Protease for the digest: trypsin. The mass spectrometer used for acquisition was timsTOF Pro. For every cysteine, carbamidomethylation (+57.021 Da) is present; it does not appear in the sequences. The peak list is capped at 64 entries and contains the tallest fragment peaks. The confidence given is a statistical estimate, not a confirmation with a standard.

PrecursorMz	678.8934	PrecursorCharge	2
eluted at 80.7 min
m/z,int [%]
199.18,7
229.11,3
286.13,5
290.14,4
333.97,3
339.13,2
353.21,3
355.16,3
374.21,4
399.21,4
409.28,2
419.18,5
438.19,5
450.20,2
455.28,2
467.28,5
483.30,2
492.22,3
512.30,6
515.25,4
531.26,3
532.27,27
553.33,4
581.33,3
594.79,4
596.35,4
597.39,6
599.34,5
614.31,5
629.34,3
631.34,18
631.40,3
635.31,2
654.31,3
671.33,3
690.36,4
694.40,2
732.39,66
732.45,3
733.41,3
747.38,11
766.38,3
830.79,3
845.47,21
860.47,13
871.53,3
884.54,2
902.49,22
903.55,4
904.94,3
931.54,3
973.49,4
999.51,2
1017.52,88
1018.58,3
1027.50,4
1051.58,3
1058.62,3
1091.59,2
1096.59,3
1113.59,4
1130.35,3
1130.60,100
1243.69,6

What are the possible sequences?
LIIDGLTVLEDR (confidence 99%)

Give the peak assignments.
199.18,a_2+
290.14,y_2+
419.18,y_3+
455.28,b_4+
512.30,b_5+
515.25,y_4-NH3+
532.27,y_4+
614.31,y_5-NH3+
631.34,y_5+
732.39,y_6+
845.47,y_7+
902.49,y_8+
999.51,y_9-H2O+
1017.52,y_9+
1113.59,y_10-NH3+
1130.60,y_10+
1243.69,y_11+

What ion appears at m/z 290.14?
That peak, m/z 290.14, is y_2+: the last 2 residues (DR), charge 1+.

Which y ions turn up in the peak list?
y2, y3, y4, y5, y6, y7, y8, y9, y10 and y11.